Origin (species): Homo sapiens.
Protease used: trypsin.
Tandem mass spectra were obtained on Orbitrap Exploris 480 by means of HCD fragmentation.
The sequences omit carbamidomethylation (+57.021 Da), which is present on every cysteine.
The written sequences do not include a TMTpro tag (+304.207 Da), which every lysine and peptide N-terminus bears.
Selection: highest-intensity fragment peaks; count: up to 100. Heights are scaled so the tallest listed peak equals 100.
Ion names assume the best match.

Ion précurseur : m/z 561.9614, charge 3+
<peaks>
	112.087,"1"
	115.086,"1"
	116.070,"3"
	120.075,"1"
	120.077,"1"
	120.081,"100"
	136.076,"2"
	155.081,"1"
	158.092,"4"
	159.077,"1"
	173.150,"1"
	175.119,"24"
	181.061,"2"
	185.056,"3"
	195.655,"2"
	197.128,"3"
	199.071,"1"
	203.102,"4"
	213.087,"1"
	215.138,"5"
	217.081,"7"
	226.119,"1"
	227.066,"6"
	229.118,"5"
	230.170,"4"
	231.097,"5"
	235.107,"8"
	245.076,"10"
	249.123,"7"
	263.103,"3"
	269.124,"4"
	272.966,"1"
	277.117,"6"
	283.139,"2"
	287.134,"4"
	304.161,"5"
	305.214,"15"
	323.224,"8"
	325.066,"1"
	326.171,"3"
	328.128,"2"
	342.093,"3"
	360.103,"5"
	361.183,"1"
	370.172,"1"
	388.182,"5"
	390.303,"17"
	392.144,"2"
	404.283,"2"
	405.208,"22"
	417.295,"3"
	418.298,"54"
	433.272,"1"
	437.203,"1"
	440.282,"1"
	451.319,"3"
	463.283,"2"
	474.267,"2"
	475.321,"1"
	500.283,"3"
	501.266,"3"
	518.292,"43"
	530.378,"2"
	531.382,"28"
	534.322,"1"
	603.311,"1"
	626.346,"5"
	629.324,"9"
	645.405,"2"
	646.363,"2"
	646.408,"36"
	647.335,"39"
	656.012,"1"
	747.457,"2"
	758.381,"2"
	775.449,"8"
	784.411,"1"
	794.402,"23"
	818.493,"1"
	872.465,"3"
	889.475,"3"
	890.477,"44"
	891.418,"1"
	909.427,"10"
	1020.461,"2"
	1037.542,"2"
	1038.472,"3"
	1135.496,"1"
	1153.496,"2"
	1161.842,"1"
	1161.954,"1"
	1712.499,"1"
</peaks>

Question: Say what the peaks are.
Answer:
120.081	Imm-F
418.298	b1
890.477	b5
518.292	y4
647.335	y5
646.408	b3
531.382	b2
175.119	y1
794.402	y6
405.208	y3
390.303	a1
305.214	whole tag
909.427	y7
245.076	int(DE)
629.324	y5-18
235.107	int(DF-28)
775.449	b4
217.081	int(DE-28)
249.123	int(FE-28)
227.066	int(DE-18)
277.117	int(FE)
231.097	int(TE)
360.103	int(DED)
304.161	y2
229.118	int(ID)
215.138	int(LT)
388.182	y3-17
158.092	y1-17
287.134	y2-17
203.102	int(TE-28)
872.465	b5-18
197.128	int(LT-18)
500.283	y4-18
263.103	int(DF)
1038.472	y8
342.093	int(DED-18)
501.266	y4-17
1037.542	b6
747.457	a4
1153.496	y9
1020.461	y8-18
392.144	int(EDF)
891.418	y7-18
112.087	Imm-R-17
213.087	int(TE-18)
1135.496	y9-18

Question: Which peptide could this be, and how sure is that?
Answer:
1. IIDEDFELTER - 0.99

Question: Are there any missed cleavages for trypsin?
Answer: None.

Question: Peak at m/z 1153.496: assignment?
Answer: m/z 1153.496 is y9: the last 9 residues (DEDFELTER), charge 1+.